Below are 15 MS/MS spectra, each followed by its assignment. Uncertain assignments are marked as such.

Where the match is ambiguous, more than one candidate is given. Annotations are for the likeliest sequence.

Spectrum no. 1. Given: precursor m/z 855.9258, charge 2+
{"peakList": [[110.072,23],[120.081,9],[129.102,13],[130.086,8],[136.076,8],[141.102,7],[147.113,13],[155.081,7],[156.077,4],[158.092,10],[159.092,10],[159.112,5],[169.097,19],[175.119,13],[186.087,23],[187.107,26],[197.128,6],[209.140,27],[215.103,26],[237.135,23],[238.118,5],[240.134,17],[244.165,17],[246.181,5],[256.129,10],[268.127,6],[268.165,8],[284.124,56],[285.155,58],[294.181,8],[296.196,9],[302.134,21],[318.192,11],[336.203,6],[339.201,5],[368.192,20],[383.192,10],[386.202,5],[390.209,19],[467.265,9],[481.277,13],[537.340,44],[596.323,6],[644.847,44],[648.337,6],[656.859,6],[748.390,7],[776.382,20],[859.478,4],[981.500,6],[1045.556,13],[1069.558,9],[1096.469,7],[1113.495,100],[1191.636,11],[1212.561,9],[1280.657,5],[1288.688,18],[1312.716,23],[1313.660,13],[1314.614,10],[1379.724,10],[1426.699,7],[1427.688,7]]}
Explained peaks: 120.08 imm. F, 136.08 imm. Y, 158.09 a2, 175.12 y1, 186.09 b2, 268.13 b3-NH3, 285.16 b3, 390.21 y3, 481.28 b5-H2O, 1096.47 y9-NH3, 1113.50 y9, 1212.56 y10, 1426.70 y12
Suggested sequence: NAVITVP[Oxidation]AYFNDSQR - 35% / something else - 65%

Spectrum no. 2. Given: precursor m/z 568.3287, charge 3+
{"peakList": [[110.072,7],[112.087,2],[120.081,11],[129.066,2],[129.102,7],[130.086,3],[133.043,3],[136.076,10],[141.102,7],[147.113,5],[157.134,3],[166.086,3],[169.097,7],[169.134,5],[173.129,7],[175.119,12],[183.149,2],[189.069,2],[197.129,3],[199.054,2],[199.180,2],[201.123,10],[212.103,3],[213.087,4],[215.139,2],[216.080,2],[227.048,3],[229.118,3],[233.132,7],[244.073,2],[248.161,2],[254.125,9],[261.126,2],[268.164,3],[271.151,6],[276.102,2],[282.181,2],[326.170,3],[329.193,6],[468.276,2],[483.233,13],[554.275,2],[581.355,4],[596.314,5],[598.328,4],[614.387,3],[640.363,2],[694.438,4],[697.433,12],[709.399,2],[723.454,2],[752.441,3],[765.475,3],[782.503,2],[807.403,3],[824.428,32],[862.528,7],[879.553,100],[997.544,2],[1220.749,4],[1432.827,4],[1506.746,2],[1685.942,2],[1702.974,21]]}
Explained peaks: 112.09 imm. R-NH3, 141.10 internal PA-CO, 169.10 internal PA, 175.12 y1, 201.12 internal DI-CO, 213.09 internal PD, 229.12 internal DI, 254.13 b2-NH3, 271.15 b2, 282.18 internal PAI, 326.17 internal PDI, 329.19 y3, 483.23 b4, 581.36 y5-NH3, 596.31 b5, 694.44 y6-NH3, 709.40 b6, 765.48 y7-NH3, 782.50 y7, 807.40 b7-NH3, 824.43 b7, 862.53 y8-NH3, 879.55 y8, 1220.75 y11, 1432.83 y13, 1702.97 precursor
Suggested sequence: NRPDIIDPAILRPGR - 99%
Bond coverage: 8 of 14
Peptide ends: one end was not made by the enzyme
Order not shown by the fragments: N1-R2, P3-D4, A9-R12, P13-G14

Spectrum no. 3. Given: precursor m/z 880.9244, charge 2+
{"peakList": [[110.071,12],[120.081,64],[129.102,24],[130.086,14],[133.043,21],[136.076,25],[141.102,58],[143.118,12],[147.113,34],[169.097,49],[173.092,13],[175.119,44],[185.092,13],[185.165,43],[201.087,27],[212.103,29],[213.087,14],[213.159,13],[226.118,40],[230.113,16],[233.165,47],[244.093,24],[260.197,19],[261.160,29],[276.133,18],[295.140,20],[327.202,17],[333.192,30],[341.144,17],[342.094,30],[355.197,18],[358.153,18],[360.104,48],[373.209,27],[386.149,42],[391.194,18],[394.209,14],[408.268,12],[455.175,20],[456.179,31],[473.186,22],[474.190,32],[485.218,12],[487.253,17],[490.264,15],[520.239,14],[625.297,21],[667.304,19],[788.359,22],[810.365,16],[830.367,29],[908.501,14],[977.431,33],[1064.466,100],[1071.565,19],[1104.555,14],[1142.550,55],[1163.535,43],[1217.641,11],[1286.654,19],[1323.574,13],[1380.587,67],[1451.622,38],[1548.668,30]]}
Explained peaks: 120.08 imm. F, 133.04 imm. C(cam), 136.08 imm. Y, 175.12 y1, 185.17 a2, 213.16 b2, 226.12 internal PAG, 386.15 internal PAGC[Carbamidomethyl], 391.19 y3, 485.22 internal PAGC[Carbamidomethyl]V, 520.24 y4, 667.30 y5, 830.37 y6, 977.43 y7, 1064.47 y8, 1163.54 y9, 1323.57 y10, 1380.59 y11, 1451.62 y12, 1548.67 y13
Suggested sequence: LVPAGC[Carbamidomethyl]VSFYFESER - 90%
Bond coverage: 12 of 14
Order not shown by the fragments: L1-V2, S13-E14

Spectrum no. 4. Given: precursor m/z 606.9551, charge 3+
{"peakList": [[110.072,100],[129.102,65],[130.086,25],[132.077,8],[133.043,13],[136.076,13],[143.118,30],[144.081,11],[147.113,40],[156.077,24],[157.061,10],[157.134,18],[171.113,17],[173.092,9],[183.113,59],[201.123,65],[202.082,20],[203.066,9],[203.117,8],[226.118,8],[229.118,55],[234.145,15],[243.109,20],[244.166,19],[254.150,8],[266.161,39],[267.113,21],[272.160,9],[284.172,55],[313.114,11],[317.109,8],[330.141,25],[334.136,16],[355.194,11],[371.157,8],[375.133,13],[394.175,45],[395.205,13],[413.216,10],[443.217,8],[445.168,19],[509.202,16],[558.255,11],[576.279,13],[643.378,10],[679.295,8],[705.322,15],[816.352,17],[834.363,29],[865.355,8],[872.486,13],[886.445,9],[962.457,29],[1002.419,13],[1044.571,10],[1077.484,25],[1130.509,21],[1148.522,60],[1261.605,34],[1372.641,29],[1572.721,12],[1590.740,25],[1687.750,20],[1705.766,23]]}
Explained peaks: 110.07 imm. H, 129.10 y1-H2O, 130.09 y1-NH3, 136.08 imm. Y, 147.11 y1, 201.12 a2, 202.08 internal SN, 203.07 internal DS, 229.12 b2, 243.11 internal NQ, 266.16 y2-H2O, 284.17 y2, 317.11 internal DSN, 330.14 internal SNQ, 395.21 y3-H2O, 413.22 y3, 445.17 internal DSNQ, 558.26 b5, 576.28 y4, 705.32 y5, 816.35 y6-H2O, 834.36 y6, 962.46 y7, 1077.48 y8, 1130.51 y9-H2O, 1148.52 y9, 1261.61 y10, 1372.64 y11-NH3, 1572.72 y13-H2O, 1590.74 y13, 1687.75 y14-H2O, 1705.77 y14
Suggested sequence: LDSNQLADKEEYEHK - 99%
Bond coverage: 12 of 14
Peptide ends: one end was not made by the enzyme
Order not shown by the fragments: S3-Q5

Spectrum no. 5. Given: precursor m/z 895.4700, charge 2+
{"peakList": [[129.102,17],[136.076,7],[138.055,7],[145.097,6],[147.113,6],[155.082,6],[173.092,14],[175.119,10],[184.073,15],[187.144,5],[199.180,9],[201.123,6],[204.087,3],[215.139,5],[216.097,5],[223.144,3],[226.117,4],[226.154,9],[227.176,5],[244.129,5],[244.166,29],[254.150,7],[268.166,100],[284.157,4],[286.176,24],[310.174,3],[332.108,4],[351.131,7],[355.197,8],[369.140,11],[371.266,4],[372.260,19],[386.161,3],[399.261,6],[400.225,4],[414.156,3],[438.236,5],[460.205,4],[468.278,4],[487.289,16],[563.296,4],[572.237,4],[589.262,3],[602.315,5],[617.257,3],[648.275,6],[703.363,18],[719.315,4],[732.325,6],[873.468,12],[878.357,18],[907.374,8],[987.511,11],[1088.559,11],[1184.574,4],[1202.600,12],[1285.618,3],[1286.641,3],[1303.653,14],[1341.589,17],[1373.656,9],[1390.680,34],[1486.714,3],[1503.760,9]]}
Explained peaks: 129.10 y1-H2O, 145.10 a2, 147.11 y1, 155.08 b2-H2O, 173.09 b2, 187.14 internal TI-CO, 199.18 internal IL-CO, 201.12 internal LS, 215.14 internal TI, 216.10 internal TN, 226.15 y2-H2O, 227.18 internal IL, 244.13 internal DK, 244.17 y2, 268.17 b3-H2O, 286.18 b3, 332.11 internal TDD, 371.27 a4, 372.26 y3, 399.26 b4, 460.21 internal TDDK, 468.28 b5-H2O, 487.29 y4, 602.32 y5, 703.36 y6, 873.47 y8, 987.51 y9, 1088.56 y10, 1202.60 y11, 1285.62 b13-NH3, 1303.65 y12, 1373.66 y13-NH3, 1390.68 y13, 1503.76 y14
Suggested sequence: ATILSTNTNGITDDKPK at M+1 - 99%
Bond coverage: 14 of 16
Order not shown by the fragments: A1-T2, G10-I11

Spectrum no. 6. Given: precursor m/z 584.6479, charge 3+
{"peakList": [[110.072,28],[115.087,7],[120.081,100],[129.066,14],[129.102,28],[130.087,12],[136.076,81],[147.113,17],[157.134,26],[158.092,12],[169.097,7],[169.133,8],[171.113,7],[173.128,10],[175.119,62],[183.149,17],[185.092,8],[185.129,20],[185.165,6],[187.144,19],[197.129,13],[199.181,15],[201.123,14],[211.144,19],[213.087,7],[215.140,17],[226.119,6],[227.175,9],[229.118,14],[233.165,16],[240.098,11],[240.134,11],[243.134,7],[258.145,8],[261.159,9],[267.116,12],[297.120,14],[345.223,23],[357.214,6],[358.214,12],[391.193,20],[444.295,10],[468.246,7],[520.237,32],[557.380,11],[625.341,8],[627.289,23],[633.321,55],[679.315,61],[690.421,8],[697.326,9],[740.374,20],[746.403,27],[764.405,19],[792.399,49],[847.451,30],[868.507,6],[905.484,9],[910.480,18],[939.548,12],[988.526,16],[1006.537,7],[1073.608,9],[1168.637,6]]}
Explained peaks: 158.09 y1-NH3, 175.12 y1, 391.19 y3, 520.24 y4, 633.32 y5, 679.32 b7, 746.40 y6, 764.41 a8, 792.40 b8, 847.45 y7, 905.48 b9, 988.53 b10-H2O, 1006.54 b10
Suggested sequence: GPVRD[Dehydrated]GDILTLLESER - 40% / GPVRDGD[Dehydrated]ILTLLESER - 40% / something else - 20%
The site of the modification is ambiguous.

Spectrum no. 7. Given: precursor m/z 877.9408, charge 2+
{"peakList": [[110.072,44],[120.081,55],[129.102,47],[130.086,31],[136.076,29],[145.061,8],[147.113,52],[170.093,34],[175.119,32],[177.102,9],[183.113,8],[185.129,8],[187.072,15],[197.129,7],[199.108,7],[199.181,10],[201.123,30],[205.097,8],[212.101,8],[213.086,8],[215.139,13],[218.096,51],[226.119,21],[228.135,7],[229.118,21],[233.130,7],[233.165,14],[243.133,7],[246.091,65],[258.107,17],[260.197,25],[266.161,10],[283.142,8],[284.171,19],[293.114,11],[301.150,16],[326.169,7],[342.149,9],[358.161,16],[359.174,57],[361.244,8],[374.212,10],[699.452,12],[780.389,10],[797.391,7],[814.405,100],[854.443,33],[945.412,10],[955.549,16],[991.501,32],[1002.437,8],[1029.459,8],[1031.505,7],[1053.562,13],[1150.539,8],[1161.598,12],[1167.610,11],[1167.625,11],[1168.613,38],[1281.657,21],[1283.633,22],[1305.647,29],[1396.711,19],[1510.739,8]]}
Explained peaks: 110.07 imm. H, 129.10 y1-H2O, 130.09 y1-NH3, 147.11 y1, 218.10 a2, 246.09 b2, 266.16 y2-H2O, 284.17 y2, 342.15 b3-NH3, 359.17 b3, 1053.56 y10, 1168.61 y11, 1283.63 y12, 1396.71 y13
Suggested sequence: NMILDDGGDLTNLVHK - 90%
Bond coverage: 7 of 15
Peptide ends: one end was not made by the enzyme
Order not shown by the fragments: N1-M2, G7-V14

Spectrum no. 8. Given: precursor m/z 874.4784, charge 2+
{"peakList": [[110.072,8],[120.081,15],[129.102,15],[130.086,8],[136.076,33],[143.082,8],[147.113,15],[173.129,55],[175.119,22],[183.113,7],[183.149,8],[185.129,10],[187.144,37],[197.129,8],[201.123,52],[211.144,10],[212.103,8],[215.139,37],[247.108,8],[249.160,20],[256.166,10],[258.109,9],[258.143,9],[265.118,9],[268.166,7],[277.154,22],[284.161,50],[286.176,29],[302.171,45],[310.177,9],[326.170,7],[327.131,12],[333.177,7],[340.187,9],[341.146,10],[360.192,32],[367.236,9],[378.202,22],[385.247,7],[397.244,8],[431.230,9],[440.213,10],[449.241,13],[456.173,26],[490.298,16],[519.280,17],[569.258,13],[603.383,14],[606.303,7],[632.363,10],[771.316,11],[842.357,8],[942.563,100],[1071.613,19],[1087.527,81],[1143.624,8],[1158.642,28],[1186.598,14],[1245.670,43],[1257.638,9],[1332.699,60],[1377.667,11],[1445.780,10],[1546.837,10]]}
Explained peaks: 173.13 a2, 175.12 y1, 183.11 b2-H2O, 183.15 internal PL-CO, 187.14 internal TL-CO, 197.13 internal TL-H2O, 201.12 b2, 211.14 internal PL, 215.14 internal TL, 284.16 b3-H2O, 302.17 b3, 340.19 internal EPL, 397.24 b4-H2O, 490.30 y4, 603.38 y5, 942.56 y8, 1071.61 y9, 1158.64 y10, 1245.67 y11, 1332.70 y12, 1445.78 y13, 1546.84 y14
Suggested sequence: TVTLSSSEPLEITITR at M+1 - 99%
Bond coverage: 10 of 15
Order not shown by the fragments: T1-V2, P9-E11, T13-T15

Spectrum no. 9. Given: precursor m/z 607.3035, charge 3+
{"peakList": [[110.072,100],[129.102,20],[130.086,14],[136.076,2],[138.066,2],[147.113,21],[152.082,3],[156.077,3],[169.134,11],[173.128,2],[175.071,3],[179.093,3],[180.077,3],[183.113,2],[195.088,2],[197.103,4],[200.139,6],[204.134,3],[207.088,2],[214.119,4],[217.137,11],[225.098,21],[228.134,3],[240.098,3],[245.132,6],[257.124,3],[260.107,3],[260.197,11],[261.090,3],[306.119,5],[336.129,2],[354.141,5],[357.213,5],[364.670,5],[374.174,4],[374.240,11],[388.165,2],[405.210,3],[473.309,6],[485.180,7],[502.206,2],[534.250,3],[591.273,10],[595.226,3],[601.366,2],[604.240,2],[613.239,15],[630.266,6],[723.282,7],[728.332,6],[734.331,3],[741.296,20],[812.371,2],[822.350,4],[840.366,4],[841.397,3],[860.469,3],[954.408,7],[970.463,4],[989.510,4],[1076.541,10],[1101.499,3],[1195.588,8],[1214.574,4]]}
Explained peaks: 110.07 imm. H, 129.10 y1-H2O, 130.09 y1-NH3, 147.11 y1, 204.13 y2, 364.67 y8(2+), 374.17 internal LME, 405.21 y5, 534.25 y6, 591.27 y7, 728.33 y8, 970.46 y10, 1101.50 y11, 1214.57 y12
Suggested sequence: FEISKLMELHGEGGSGK at M+1 - 90%
Bond coverage: 9 of 16
Order not shown by the fragments: F1-K5, E8-L9, G13-S15

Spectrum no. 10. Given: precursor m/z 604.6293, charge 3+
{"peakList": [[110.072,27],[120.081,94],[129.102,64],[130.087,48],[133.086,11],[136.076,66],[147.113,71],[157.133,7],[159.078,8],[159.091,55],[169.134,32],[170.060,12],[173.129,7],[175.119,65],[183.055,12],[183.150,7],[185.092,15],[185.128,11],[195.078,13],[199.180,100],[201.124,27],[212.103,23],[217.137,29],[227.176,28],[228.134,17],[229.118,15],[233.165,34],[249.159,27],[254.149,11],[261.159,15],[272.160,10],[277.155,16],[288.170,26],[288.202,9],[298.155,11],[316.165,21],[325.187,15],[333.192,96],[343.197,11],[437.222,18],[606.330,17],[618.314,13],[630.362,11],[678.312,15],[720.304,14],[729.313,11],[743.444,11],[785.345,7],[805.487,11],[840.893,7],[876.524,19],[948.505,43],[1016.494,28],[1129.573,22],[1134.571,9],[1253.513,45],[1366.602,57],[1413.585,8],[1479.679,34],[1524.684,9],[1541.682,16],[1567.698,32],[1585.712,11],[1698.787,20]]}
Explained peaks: 129.10 y1-H2O, 130.09 y1-NH3, 147.11 y1, 159.09 imm. W, 199.18 a2, 227.18 b2, 254.15 internal LGT-H2O, 272.16 internal LGT, 316.17 y2-NH3, 333.19 y2, 343.20 internal GTLA, 678.31 y5, 840.89 y15-H2O(2+), 948.51 b9, 1134.57 b11, 1479.68 b14, 1567.70 y14-H2O, 1585.71 y14, 1698.79 y15
Suggested sequence: ILGTLALIDEGETDWK with a calcium ion in place of two protons (+37.947 Da) (unlocalised) - 40% / something else - 60%

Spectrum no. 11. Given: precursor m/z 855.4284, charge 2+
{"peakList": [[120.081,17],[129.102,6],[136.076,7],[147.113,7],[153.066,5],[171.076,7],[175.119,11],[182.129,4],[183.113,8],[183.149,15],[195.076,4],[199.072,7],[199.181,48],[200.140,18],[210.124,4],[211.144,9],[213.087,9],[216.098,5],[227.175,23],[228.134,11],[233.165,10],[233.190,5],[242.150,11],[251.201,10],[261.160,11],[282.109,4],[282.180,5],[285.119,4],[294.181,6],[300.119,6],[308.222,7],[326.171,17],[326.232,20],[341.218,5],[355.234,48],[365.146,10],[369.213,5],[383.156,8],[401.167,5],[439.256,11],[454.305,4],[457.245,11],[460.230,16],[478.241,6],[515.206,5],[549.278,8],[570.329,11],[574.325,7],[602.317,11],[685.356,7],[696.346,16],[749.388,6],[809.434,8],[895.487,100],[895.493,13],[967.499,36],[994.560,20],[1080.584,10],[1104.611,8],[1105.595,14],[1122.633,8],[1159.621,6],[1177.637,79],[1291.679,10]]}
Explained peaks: 120.08 imm. F, 175.12 y1, 213.09 b2-H2O, 282.18 internal PIA, 300.12 b3-H2O, 369.21 internal PIAS, 401.17 b4-H2O, 460.23 y3-H2O, 478.24 y3, 515.21 b5-H2O, 549.28 y4, 696.35 y5, 809.43 y6, 967.50 y8, 1080.58 y9, 1159.62 y10-H2O, 1177.64 y10, 1291.68 y11
Suggested sequence: ETSTNPIASIFAW[Oxidation]TR - 75% / something else - 25%

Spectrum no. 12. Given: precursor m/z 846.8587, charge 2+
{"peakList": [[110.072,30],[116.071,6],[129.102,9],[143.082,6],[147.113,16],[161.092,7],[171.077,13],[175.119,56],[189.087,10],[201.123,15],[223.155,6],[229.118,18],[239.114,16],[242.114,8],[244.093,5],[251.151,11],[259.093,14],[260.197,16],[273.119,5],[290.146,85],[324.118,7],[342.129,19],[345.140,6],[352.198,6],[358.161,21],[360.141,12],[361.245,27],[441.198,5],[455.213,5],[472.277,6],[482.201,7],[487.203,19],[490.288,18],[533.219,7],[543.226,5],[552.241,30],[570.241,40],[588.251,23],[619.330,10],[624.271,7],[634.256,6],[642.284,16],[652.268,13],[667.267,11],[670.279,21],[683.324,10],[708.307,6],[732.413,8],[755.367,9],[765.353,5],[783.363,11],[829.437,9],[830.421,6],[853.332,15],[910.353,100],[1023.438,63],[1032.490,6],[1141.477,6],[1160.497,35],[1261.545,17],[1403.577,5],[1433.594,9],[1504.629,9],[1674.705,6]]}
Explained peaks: 110.07 imm. H, 161.09 a2, 171.08 b2-H2O, 175.12 y1, 189.09 b2, 223.16 internal HL-CO, 239.11 internal TH, 242.11 b3-H2O, 244.09 internal AGD, 251.15 internal HL, 273.12 y2-NH3, 290.15 y2, 345.14 internal TAGD, 352.20 internal THL, 533.22 b6, 552.24 y4, 642.28 a7, 652.27 b7-H2O, 667.27 y5, 670.28 b7, 755.37 a8, 765.35 b8-H2O, 783.36 b8, 853.33 y7, 910.35 y8, 1023.44 y9, 1141.48 b12, 1160.50 y10, 1261.55 y11, 1403.58 b14, 1433.59 y13, 1504.63 y14
Suggested sequence: STAGDTHLGGEDFDS[Formyl]R - 90%
Bond coverage: 11 of 15
Order not shown by the fragments: S1-T2, G4-D5, G10-E11, F13-D14

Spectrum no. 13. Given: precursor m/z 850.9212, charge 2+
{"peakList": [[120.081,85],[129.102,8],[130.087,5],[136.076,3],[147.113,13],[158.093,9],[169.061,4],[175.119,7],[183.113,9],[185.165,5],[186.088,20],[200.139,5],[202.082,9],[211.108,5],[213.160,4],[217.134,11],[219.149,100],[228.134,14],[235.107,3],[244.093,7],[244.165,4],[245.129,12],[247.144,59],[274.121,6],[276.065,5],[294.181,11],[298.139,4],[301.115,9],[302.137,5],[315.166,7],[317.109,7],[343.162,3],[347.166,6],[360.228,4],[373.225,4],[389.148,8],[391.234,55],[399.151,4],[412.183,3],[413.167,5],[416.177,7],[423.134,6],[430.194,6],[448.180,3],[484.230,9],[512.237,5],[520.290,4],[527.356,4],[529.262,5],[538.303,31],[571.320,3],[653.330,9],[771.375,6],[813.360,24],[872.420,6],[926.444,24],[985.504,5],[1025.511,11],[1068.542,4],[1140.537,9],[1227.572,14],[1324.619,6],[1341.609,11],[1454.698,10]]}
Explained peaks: 120.08 imm. F, 129.10 y1-H2O, 130.09 y1-NH3, 147.11 y1, 185.17 internal VL-CO, 200.14 internal LN-CO, 202.08 internal NS, 213.16 internal VL, 217.13 internal FP-CO, 219.15 a2, 228.13 internal LN, 245.13 internal FP, 247.14 b2, 274.12 internal IC[Carbamidomethyl], 276.07 internal C[Carbamidomethyl]D, 294.18 y2, 302.14 internal SDV, 315.17 internal LNS, 317.11 internal NSD, 360.23 b3, 373.23 y3-H2O, 389.15 internal IC[Carbamidomethyl]D, 391.23 y3, 416.18 internal NSDV, 423.13 internal C[Carbamidomethyl]DF, 430.19 internal LNSD, 520.29 y4-H2O, 538.30 y4, 653.33 y5, 813.36 y6, 926.44 y7, 1025.51 y8, 1140.54 y9, 1227.57 y10, 1341.61 y11, 1454.70 y12
Suggested sequence: FVLNSDVIC[Carbamidomethyl]DFPFK - 99%
Bond coverage: 12 of 13
Peptide ends: one end was not made by the enzyme
Order not shown by the fragments: F1-V2

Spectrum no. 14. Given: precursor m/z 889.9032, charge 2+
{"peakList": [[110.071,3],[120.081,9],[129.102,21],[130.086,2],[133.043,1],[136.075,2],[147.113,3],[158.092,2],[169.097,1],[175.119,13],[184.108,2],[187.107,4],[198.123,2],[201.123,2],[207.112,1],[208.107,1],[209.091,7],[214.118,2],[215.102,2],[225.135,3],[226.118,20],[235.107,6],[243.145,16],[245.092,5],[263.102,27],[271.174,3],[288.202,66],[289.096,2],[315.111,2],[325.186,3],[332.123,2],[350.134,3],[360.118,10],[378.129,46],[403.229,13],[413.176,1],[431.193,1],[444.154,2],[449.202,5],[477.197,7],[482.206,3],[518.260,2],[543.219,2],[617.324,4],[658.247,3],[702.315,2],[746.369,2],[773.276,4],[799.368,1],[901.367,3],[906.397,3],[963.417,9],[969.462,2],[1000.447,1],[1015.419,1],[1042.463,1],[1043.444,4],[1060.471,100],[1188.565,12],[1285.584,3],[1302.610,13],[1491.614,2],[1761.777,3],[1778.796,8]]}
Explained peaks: 120.08 imm. F, 133.04 imm. C(cam), 158.09 y1-NH3, 175.12 y1, 187.11 internal DV-CO, 214.12 internal VN, 215.10 internal DV, 235.11 a2, 243.15 internal NK, 245.09 b2-H2O, 263.10 b2, 271.17 y2-NH3, 288.20 y2, 315.11 internal PGC[Carbamidomethyl], 350.13 a3, 360.12 b3-H2O, 378.13 b3, 403.23 y3, 444.15 internal PGC[Carbamidomethyl]E, 449.20 a4, 477.20 b4, 518.26 y4, 543.22 internal PGC[Carbamidomethyl]EV, 617.32 y5, 658.25 internal PGC[Carbamidomethyl]EVD, 702.32 b6-NH3, 746.37 y6, 799.37 b7-NH3, 906.40 y7, 963.42 y8, 1015.42 b9-H2O, 1042.46 y9-H2O, 1043.44 y9-NH3, 1060.47 y9, 1188.57 y10, 1285.58 y11-NH3, 1302.61 y11, 1491.61 b13, 1778.80 precursor
Suggested sequence: [Formyl]-SFDVNKPGC[Carbamidomethyl]EVDDLR - 90%
Bond coverage: 13 of 14
Order not shown by the fragments: S1-F2

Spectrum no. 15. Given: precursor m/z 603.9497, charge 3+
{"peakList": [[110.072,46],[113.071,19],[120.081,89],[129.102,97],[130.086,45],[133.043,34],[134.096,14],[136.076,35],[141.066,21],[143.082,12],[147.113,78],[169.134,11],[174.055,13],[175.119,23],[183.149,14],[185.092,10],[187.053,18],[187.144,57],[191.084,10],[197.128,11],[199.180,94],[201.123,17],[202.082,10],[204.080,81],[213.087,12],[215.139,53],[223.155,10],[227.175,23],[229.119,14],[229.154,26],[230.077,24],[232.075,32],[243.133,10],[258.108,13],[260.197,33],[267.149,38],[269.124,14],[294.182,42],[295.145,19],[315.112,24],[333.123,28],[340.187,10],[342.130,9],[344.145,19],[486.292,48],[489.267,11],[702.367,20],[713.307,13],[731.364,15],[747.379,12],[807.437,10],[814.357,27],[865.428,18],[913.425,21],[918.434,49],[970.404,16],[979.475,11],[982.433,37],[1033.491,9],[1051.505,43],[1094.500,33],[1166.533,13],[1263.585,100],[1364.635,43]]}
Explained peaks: 120.08 imm. F, 129.10 y1-H2O, 130.09 y1-NH3, 133.04 a1, 147.11 y1, 204.08 a2, 232.08 b2, 294.18 y2, 315.11 b3-H2O, 333.12 b3, 342.13 internal PDE, 807.44 y6, 1033.49 y8-H2O, 1051.51 y8, 1166.53 y9, 1263.59 y10, 1364.64 y11
Suggested sequence: C[Carbamidomethyl]ATITPDEN[Deamidated]RVEEFK - 95%
Bond coverage: 9 of 14
Order not shown by the fragments: C1-A2, E8-N9, R10-E13

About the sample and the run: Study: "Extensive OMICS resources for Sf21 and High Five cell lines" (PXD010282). Organisms in this study: Spodoptera frugiperda and Trichoplusia ni. The peptides result from digestion with trypsin. Peaks come from MaxQuant's processed lists, in which most multiply charged fragments are given as 1+.